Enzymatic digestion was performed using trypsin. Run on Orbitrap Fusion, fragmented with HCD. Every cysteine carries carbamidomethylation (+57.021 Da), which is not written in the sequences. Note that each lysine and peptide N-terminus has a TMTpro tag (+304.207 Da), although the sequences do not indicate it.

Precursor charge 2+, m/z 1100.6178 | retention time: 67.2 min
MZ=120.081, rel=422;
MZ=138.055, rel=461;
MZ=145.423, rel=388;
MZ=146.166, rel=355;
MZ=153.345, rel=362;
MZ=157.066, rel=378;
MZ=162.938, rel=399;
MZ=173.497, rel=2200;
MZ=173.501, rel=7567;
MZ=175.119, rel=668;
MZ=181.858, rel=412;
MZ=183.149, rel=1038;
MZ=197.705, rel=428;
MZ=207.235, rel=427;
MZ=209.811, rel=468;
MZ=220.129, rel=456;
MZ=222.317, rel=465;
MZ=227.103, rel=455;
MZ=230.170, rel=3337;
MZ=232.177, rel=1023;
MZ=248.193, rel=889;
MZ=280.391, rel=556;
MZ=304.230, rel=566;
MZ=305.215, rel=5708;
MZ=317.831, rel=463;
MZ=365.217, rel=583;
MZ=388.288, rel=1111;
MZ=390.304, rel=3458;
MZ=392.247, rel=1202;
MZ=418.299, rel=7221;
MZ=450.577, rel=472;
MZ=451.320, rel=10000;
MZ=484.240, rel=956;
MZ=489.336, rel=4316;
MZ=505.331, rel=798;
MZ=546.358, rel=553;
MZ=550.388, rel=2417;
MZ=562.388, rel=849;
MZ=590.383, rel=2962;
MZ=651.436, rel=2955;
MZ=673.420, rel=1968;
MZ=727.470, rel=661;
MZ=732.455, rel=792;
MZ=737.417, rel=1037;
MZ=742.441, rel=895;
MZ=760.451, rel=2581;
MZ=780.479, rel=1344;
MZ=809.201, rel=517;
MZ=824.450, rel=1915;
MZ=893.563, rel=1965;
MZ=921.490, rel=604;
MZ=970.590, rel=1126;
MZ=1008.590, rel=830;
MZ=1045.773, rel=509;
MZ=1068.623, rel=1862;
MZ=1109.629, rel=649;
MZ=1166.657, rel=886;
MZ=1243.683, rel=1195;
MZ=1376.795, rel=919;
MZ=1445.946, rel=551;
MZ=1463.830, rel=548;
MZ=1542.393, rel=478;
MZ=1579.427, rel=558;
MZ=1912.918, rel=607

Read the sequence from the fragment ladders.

From precursor m/z 1100.6178 and charge 2+, the neutral mass comes to 2199.221 Da.

y series, read from the C-terminus, beginning at water plus a proton (19.018):
y1 451.320: +432.302 = K(+304.21)
y2 550.388: +99.068 = V
y3 651.436: +101.048 = T
y4 780.479: +129.043 = E
y5 893.563: +113.084 = L/I
y6 1008.590: +115.027 = D
y7 1109.629: +101.039 = T
y8 1166.657: +57.028 = G
y10 1376.795: +210.138 = a gap that fits L/I + P (order open)
y11 1463.830: +87.035 = S
The gap from the last y ion to the whole peptide (MH+) is 736.40, which corresponds to residues not identified by this step

b ions: N-terminus first, starting mass one proton (1.007):
b1 418.299: +417.292 = L/I with the terminal +304.21
b2 489.336: +71.037 = A
b3 590.383: +101.047 = T
b4 737.417: +147.034 = M(+15.99)
b5 824.450: +87.033 = S

So far the sequence reads LATM[Oxidation]S[210.138 Da]GTDLETVK, with masses in place of the unread parts. Each L may be isoleucine.

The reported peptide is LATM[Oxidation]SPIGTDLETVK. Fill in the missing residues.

PI accounts for the 210.138 gap (calc. 210.137).
Its calculated mass is 2199.232 Da, and the precursor gives 2199.221.

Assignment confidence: 99%
Explained peaks:
305.215: cleaved tag
390.304: a1
418.299: b1
451.320: y1
484.240: internal PIGTD
489.336: b2
550.388: y2
562.388: a3
590.383: b3
651.436: y3
673.420: b4-CH4SO
737.417: b4
760.451: b5-CH4SO
780.479: y4
824.450: b5
893.563: y5
970.590: b7-CH4SO
1008.590: y6
1068.623: precursor-CH4SO(2+)
1109.629: y7
1166.657: y8
1243.683: b10-CH4SO
1376.795: y10
1463.830: y11